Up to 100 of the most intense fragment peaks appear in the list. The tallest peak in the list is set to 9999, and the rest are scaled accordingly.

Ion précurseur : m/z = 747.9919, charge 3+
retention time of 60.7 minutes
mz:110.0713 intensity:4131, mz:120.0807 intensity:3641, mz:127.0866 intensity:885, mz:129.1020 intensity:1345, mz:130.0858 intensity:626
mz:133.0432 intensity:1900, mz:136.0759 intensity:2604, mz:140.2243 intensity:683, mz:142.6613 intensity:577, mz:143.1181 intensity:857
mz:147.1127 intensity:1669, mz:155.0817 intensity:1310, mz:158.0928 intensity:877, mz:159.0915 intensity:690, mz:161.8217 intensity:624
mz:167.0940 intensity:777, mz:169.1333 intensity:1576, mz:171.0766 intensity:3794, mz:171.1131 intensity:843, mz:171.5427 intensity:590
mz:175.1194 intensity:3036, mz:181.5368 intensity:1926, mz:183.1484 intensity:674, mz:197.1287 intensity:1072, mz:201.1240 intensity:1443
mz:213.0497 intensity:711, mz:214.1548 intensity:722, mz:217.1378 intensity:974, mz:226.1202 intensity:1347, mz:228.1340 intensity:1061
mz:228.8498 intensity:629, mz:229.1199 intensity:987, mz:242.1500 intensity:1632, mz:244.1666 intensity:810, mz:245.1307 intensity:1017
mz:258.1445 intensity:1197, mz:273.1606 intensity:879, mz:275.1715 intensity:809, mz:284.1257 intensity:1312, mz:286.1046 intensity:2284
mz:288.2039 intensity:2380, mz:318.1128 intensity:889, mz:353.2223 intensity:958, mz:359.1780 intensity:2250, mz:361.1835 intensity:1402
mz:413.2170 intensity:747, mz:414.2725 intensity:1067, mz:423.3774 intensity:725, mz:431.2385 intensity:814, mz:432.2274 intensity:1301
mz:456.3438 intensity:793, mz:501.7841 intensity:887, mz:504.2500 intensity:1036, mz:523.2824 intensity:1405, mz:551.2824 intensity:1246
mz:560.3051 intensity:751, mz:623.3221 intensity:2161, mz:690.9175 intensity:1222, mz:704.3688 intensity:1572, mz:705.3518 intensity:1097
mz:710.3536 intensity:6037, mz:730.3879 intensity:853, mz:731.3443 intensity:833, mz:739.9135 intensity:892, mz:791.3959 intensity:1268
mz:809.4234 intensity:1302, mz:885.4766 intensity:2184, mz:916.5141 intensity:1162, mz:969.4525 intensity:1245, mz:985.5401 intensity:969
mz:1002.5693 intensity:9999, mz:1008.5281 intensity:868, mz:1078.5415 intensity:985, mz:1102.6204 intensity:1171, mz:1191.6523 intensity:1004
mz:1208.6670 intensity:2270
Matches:
* LMNIEFYDC[+57.0215]SC[+57.0215]VSGSGFQK (90%)
Precursor mass error: -0.1 ppm; Matched intensity: 28%; Protein: Solute carrier organic anion transporter family member 1B2 (Slco1b2, Q9JJL3); Observed mass: 2240.954 Da; Order not shown by the fragments: L1-M2, I4-S10, G14-F17
Peak annotations: 710.3536 y7 | 120.0807 imm(F) | 136.0759 imm(Y) | 359.1780 b3 | 623.3221 y6 | 133.0432 imm(C(cam)) | 147.1127 y1 | 129.1020 y1-H2O | 809.4234 y8 | 791.3959 y8-H2O | 969.4525 y9 | 258.1445 y2-NH3 | 504.2500 int. NIEF | 245.1307 b2 | 217.1378 a2 | 731.3443 b6-NH3 | 275.1715 y2 | 130.0858 y1-NH3

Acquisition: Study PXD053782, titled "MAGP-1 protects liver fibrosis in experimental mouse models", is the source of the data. Organism: Mus musculus. Experimental condition: material: liver extracellular matrix scaffold; genotype: wild type (Mfap2+/+ littermate); treatment: carbon tetrachloride (CCl4) injection; time: 8 weeks of CCl4; extract: decellularized insoluble matrix, in-solution digest. Protease used: trypsin. The instrument in this experiment was LTQ Orbitrap Elite; ions were fragmented by HCD.